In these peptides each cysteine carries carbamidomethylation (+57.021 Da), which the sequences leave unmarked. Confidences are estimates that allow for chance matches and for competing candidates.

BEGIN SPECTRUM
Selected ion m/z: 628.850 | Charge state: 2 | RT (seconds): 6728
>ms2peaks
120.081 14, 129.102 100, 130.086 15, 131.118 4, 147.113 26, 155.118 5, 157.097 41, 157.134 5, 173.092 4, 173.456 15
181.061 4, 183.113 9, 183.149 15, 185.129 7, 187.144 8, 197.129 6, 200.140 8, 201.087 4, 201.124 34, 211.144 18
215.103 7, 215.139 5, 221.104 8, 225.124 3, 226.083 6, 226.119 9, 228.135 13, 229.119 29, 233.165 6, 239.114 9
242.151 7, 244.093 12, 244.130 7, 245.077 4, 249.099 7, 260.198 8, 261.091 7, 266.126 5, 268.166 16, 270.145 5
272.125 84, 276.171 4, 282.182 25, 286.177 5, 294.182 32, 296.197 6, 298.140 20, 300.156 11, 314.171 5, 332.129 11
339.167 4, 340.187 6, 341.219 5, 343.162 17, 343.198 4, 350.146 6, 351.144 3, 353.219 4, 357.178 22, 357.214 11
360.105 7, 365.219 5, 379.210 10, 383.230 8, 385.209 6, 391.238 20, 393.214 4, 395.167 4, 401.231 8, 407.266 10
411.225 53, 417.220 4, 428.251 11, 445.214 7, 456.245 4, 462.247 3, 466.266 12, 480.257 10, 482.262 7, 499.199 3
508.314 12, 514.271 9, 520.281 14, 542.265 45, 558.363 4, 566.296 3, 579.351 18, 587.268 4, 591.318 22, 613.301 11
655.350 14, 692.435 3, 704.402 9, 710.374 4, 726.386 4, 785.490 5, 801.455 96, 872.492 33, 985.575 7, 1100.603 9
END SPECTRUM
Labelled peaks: 129.102 a2 | 801.455 y7 | 272.125 b3 | 411.225 int(PLAE) | 542.265 int(PLAEM) | 157.097 b2 | 872.492 y8 | 147.113 y1 | 282.182 int(LAP) | 591.318 y5 | 391.238 y3 | 130.086 y1-NH3 | 655.350 int(PLAEMI) | 520.281 y4 | 357.214 a4 | 428.251 a5 | 300.156 int(DLA) | 332.129 int(AEM) | 1100.603 y10 | 704.402 y6 | 401.231 y7^2 | 260.198 y2 | 244.130 a3 | 985.575 y9 | 445.214 int(LAEM) | 385.209 b4 | 314.171 int(LAE) | 353.219 int(APLA) | 456.245 b5
Assignment: GVDLAPLAEMIK 99%
Modifications: none
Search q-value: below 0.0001
Species: Fusobacterium nucleatum
Observed mass: 1255.685 Da
Stretches of unproven order: G1-V2
Looks chimeric with: IQHTMEENMDKVDEDIATLFK (4+), giving 242.151 b2 | 294.182 y2 | 379.210 b3 | 407.266 y3 | 480.257 b4 | 508.314 y4 | 579.351 y5 | 692.435 y6

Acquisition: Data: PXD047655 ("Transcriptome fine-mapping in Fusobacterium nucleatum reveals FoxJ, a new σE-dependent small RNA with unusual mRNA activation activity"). The analysed material came from Fusobacterium nucleatum subsp. nucleatum ATCC 23726. Sample details: strain: ATCC 23726; material: cells; genome: NZ_CP028109.1. Protein cleavage by trypsin. Precursors were fragmented using HCD; instrument: Orbitrap Fusion.